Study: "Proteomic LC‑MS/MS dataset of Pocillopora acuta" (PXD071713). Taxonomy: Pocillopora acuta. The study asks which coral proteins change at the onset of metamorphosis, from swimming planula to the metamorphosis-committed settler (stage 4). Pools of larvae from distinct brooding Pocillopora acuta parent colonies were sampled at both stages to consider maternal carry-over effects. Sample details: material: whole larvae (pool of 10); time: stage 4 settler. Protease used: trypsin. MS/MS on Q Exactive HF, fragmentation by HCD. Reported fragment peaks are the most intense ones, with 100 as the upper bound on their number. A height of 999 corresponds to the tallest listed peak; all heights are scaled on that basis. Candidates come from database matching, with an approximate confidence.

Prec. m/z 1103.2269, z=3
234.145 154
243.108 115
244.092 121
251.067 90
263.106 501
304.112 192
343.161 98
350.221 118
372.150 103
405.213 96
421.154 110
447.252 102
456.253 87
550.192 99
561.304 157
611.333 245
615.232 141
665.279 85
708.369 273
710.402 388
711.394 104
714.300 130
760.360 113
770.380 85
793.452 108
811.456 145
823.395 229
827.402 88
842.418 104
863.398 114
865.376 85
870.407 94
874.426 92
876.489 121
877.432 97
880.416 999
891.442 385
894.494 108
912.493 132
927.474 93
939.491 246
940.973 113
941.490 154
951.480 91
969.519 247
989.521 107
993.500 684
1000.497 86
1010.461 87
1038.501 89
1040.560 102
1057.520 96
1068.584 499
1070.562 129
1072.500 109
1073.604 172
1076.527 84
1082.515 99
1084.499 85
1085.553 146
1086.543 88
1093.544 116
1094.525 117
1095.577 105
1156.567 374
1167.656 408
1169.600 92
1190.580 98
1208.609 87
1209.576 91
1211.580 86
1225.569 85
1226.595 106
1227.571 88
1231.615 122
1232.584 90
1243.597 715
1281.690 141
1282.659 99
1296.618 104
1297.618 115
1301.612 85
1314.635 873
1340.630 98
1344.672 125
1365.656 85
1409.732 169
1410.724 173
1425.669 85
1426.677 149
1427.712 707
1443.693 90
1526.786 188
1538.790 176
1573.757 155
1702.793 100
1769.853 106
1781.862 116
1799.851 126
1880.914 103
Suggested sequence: VLHNFVTTGVVNQENEVIASYIGDFNNVSK
Probability: 0.99
Mods: none | Chemical formula: C147H227N39O48 | Mass error: +2.1 ppm | Share of listed intensity explained: 59% | Cleavages seen: 23 of 29 | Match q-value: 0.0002 | Observed mass: 3306.659 Da | Order not fixed by the main ion series: V1-H3, N4-F5, N15-E16, N27-V28, S29-K30
Identified fragments: [(234.145, "y(2)"), (243.108, "NQ internal"), (244.092, "EN internal"), (343.161, "NEV internal"), (350.221, "b(3)"), (372.150, "NQE internal"), (447.252, "y(4)"), (561.304, "y(5)"), (611.333, "b(5)"), (708.369, "y(6)"), (710.402, "b(6)"), (811.456, "b(7)"), (823.395, "y(7)"), (863.398, "y(8)-NH3"), (880.416, "y(8)"), (891.442, "b(16)++"), (894.494, "b(8)-H2O"), (912.493, "b(8)"), (940.973, "b(17)++"), (969.519, "b(9)"), (993.500, "y(9)"), (1068.584, "b(10)"), (1156.567, "y(10)"), (1167.656, "b(11)"), (1225.569, "y(11)-H2O"), (1243.597, "y(11)"), (1281.690, "b(12)"), (1296.618, "y(12)-H2O"), (1297.618, "y(12)-NH3"), (1314.635, "y(12)"), (1365.656, "b(25)-NH3++"), (1409.732, "b(13)"), (1410.724, "b(13) iso1"), (1427.712, "y(13)"), (1526.786, "y(14)"), (1538.790, "b(14)"), (1769.853, "y(16)"), (1781.862, "b(16)"), (1880.914, "b(17)")]